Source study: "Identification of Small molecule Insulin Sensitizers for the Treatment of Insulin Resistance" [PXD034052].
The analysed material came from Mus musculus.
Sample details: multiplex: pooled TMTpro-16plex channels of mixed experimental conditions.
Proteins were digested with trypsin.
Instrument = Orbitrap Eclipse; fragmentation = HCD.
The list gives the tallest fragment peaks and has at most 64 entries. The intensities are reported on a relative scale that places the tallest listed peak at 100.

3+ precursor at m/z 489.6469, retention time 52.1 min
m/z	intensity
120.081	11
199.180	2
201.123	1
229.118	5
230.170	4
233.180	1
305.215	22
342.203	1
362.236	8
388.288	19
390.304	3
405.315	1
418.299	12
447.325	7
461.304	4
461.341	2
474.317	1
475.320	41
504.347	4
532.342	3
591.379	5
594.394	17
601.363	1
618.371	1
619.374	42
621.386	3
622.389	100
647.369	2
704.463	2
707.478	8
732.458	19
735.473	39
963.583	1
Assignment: not identified
Observed mass: 1465.919 Da